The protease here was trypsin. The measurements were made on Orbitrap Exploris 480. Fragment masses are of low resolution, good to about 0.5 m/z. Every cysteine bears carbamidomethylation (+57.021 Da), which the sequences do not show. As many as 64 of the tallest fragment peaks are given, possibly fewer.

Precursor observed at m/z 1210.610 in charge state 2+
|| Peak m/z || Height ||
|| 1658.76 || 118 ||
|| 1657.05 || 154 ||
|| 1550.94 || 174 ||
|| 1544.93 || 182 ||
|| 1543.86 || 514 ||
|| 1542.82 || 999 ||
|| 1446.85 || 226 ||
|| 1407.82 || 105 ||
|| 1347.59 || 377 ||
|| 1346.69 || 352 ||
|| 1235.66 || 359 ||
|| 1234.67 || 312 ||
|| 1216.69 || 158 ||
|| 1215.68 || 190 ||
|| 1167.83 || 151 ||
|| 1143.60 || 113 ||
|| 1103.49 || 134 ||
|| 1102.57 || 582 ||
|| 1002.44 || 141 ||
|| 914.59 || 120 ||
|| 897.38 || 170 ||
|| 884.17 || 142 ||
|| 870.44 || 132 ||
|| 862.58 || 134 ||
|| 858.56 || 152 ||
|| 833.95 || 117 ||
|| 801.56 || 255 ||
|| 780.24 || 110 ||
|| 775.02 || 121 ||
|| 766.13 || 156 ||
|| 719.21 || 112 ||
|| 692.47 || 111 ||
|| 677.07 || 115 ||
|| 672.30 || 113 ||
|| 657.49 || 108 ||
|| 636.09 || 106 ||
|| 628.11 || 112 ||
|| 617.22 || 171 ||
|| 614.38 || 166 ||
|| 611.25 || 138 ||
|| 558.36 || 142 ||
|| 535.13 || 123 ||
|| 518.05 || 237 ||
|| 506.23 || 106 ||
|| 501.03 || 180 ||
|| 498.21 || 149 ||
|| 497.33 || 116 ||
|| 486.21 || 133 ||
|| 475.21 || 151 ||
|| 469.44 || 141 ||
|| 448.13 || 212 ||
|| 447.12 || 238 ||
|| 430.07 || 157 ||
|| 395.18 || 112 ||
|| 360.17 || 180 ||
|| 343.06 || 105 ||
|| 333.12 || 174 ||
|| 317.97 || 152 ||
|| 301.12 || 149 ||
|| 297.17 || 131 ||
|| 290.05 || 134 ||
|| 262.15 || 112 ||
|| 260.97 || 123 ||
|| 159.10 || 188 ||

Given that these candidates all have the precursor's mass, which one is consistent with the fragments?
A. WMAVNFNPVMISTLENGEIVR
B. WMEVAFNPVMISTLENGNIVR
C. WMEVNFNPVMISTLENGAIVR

B. b and y ions that find a matching peak: 1 for A, 13 for B and 2 for C.

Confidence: 0.99
Assignments: 290.05: a2; 317.97: b2; 447.12: b3; 558.36: y5; 617.22: b5; 672.30: y6; 897.38: y8-NH3; 914.59: y8; 1102.57: y10; 1103.49: y10 M+1; 1215.68: y11; 1216.69: y11 M+1; 1346.69: y12; 1542.82: y14; 1543.86: y14 M+1